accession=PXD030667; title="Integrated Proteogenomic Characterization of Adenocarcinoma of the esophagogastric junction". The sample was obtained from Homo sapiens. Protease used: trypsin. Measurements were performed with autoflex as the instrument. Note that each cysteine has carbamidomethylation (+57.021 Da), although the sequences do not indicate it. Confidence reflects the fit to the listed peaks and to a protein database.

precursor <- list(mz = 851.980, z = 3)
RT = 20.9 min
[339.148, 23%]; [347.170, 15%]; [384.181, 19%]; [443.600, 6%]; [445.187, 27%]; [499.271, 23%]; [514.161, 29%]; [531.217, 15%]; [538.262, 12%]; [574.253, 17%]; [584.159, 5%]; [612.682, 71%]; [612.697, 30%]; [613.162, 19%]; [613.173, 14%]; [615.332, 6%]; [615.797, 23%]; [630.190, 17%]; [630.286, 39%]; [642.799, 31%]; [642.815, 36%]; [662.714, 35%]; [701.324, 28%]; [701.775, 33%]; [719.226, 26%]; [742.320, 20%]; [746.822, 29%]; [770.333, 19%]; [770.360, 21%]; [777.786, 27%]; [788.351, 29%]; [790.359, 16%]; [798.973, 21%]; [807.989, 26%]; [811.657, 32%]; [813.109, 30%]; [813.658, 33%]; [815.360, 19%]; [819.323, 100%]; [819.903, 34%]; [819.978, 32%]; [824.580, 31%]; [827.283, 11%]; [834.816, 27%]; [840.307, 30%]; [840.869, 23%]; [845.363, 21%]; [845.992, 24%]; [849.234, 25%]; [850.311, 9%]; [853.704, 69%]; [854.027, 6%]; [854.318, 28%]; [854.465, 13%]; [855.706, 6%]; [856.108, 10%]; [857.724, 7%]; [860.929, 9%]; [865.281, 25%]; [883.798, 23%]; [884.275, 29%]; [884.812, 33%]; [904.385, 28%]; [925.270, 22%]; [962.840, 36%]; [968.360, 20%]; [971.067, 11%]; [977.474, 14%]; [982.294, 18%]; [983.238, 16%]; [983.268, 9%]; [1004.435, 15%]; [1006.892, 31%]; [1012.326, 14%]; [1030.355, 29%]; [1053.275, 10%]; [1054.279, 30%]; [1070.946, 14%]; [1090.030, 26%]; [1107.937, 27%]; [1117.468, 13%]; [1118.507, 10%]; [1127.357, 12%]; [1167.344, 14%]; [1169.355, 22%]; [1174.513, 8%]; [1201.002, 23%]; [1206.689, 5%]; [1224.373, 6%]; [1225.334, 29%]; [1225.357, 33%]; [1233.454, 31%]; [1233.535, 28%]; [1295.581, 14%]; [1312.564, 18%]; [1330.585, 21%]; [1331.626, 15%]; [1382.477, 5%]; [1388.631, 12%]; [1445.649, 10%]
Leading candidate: GGGAGGSSVGTGGGGTGGVGGGAGS[Phospho]EDS[Phospho]GDR
Posterior probability: 99%
Modifications: phosphorylation on S25 and phosphorylation on S28
Share of listed intensity explained: 31%
Cleavages seen: 11 of 30
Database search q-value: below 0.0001
Neutral mass: 2552.918 Da
Residues the ladder does not order: G1-S8, G10-T11, G13-T16, G18-V19, A23-D27, G29-R31
Identified fragments:
| m/z | ion |
|---|---|
| 347.170 | y3 +GDR |
| 514.161 | y4 +S[Phospho] |
| 1053.275 | y9 |
| 1167.344 | y11 +GG |
| 1224.373 | y12 +G |
| 612.682 | y12^2 |
| 719.226 | y15^2 +GGV |
| 883.798 | y20^2 |
| 962.840 | y22^2 +GT |
| 531.217 | b8 |
| 630.286 | b9 +V |
| 788.351 | b11 +GT |
| 845.363 | b12 +G |
| 1117.468 | b16 |
| 1174.513 | b17 +G |
| 1330.585 | b19 +GV |
| 884.275 | y8-H3PO4 |
| 1012.326 | y10-H3PO4 |
| 777.786 | y18-H3PO4^2 |
| 834.816 | y20-H3PO4^2 |
| 1006.892 | y24-H3PO4^2 |
| 339.148 | b6-H2O |
| 770.333 | b11-H2O |
| 1312.564 | b19-H2O |
| 819.323 | p-H3PO4^3 |
| 845.992 | p-H2O^3 |